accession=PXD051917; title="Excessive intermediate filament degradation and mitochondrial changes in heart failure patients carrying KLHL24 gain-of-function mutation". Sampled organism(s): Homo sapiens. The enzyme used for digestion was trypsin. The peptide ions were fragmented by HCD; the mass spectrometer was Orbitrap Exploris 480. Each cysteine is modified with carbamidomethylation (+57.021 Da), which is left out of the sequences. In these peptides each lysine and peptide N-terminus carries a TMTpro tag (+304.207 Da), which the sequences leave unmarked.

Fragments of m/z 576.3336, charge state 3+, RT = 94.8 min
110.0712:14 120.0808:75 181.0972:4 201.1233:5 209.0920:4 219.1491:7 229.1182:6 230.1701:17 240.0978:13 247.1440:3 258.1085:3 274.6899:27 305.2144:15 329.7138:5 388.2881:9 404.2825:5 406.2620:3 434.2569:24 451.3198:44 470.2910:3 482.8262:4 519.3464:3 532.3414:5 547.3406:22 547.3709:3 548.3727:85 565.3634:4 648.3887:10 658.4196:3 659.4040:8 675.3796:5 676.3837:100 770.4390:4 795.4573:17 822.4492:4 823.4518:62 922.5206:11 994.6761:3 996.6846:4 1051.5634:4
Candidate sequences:
1. ELEFVEQPK (99%)
Intensity explained: 85%; Bond coverage: 8 of 8; From protein: Coiled-coil domain-containing protein 141 (CCDC141, Q6ZP82); Organism: Homo sapiens; Order taken from the database: none
Labelled peaks: 120.08 [imm. F], 201.12 [VE-CO internal], 219.15 [FV-CO internal], 229.12 [VE internal], 240.10 [EQ-H2O internal], 247.14 [FV internal], 258.11 [EQ internal], 274.69 [y(2)++], 305.21 [cleaved tag], 406.26 [a(1)], 434.26 [b(1)], 451.32 [y(1)], 519.35 [a(2)], 547.34 [b(2)], 548.37 [y(2)], 648.39 [a(3)], 658.42 [y(3)-H2O], 659.40 [y(3)-NH3], 676.38 [b(3)], 795.46 [a(4)], 823.45 [b(4)], 922.52 [b(5)], 1051.56 [b(6)]